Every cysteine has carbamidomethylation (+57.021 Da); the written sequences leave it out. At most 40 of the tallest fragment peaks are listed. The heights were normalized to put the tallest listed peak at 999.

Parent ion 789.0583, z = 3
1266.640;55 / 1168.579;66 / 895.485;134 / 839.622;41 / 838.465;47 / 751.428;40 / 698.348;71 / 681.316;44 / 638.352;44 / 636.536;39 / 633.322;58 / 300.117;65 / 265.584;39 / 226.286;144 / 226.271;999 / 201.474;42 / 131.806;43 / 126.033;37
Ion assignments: y9 = 895.485, b7 = 698.348, y12 = 1168.579, PSD internal = 300.117, y13^2+ = 633.322, y8 = 838.465, b7-NH3 = 681.316, y6 = 638.352, y7 = 751.428
Best match: LDLGNANPFASPSDAGSLASVAYK [90%]
Modifications: none | Formula: C104H161N27O36 | Precursor error: -2.8 ppm | Bonds covered: 7 of 23 | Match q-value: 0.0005 | Taxon: Chlamydomonas reinhardtii

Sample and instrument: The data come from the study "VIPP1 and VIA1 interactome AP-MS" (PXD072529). Organisms in this study: Synechocystis sp. PCC 6803 and Chlamydomonas reinhardtii. Experimental condition: extract: co-immunoprecipitation eluate, in-gel trypsin digest. Proteolytic enzyme: trypsin. How were the ions fragmented? By HCD.